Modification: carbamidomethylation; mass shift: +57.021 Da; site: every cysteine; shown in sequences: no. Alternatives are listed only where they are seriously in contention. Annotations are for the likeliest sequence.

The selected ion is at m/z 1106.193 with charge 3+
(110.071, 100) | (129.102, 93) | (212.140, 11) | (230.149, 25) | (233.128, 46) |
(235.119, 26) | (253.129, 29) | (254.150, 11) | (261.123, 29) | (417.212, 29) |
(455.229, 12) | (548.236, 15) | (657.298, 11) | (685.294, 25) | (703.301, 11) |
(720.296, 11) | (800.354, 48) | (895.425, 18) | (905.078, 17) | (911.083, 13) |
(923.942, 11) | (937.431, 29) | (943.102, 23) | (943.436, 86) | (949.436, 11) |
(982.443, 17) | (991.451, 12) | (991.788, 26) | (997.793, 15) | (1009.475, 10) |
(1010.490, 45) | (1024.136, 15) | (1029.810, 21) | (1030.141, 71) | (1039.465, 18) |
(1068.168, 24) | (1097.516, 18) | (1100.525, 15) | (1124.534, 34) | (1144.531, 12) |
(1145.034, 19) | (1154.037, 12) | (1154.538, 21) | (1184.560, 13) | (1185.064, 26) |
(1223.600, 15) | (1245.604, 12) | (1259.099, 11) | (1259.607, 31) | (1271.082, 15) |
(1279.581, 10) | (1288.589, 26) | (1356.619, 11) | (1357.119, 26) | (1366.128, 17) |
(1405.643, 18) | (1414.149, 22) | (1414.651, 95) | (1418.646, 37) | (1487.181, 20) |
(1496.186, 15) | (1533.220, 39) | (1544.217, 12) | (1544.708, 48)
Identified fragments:
| m/z | ion |
|---|---|
| 253.129 | y2+ +HP |
| 703.301 | y6+ |
| 800.354 | y7+ +P |
| 1010.490 | y9+ +PL |
| 1124.534 | y10+ +N |
| 1223.600 | y11+ +V |
| 1184.560 | y21++ |
| 1414.149 | y25++ |
| 1544.217 | y27++ +PY |
| 1029.810 | y27+++ |
| 230.149 | b2+ +TK |
| 949.436 | b8+ |
| 1154.037 | b20++ |
| 1259.099 | b22++ +PL |
| 235.119 | y2-H2O+ |
| 685.294 | y6-H2O+ |
| 895.425 | y8-H2O+ |
| 1544.708 | y14-NH3+ |
| 1356.619 | y24-H2O++ |
| 1357.119 | y24-NH3++ |
| 1405.643 | y25-NH3++ |
| 212.140 | b2-H2O+ |
| 1145.034 | b20-H2O++ |
| 548.236 | internal PTGYE |
| 720.296 | internal PYPW(+3.99)GD |
| 110.071 | imm. H |
| 1030.141 | y27+++ M+1 |
| 1154.538 | b20++ M+1 |
| 1185.064 | y21++ M+1 |
| 1259.607 | b22++ M+1 |
Putative peptide: TKPYPW(+3.99)GDGNHTLFHNSHVNPLPTGYEHP (less likely, 35%); alternatively anything else (more likely than not, 65%)
Precursor neutral mass: 3315.557 Da

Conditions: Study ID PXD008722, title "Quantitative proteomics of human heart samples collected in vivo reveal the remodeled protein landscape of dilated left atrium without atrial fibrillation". The sample material stems from Homo sapiens. Sample details: material: right atrium biopsy; clinical group: mitral valve regurgitation; fraction: 5. Proteolysis: trypsin. Instrument: Q Exactive; fragmentation: HCD.